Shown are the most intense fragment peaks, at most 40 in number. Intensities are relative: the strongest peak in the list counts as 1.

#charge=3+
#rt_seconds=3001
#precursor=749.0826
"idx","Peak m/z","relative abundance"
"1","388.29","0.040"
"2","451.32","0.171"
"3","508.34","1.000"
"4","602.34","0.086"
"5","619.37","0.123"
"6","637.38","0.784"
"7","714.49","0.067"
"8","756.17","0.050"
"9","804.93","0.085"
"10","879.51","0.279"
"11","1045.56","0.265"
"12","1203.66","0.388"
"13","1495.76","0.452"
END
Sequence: [+304.2071]-VRALEESNYELEGK[+304.2071]
ID confidence: 90%
Modifications: a TMTpro tag on the N-terminus and a TMTpro tag on K14 | Monoisotopic mass: 2244.2247 Da | Share of listed intensity explained: 89% | From protein: Keratin, type I cytoskeletal 10 (KRT10, P13645) | Species: Homo sapiens | Neutral mass: 2244.226 Da | Order not shown by the fragments: V1-N8
Fragment ions: {"451.32": "y1", "508.34": "y2", "637.38": "y3", "879.51": "y5", "1203.66": "b8", "602.34": "b8++", "1495.76": "b10", "804.93": "b11++", "619.37": "y3-H2O"}

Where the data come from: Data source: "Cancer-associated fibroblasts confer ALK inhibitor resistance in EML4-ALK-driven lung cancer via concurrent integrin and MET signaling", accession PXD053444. This sample is of Homo sapiens origin. Sample conditions: run type: fraction series; extract: whole proteome (no phospho-enrichment); tmt channels: vehicle (DMSO) or ALK inhibitor (AL1), monoculture or coculture with fibroblasts, 4 replicates each; fraction: 11. The digesting enzyme was trypsin. MS used: Q Exactive.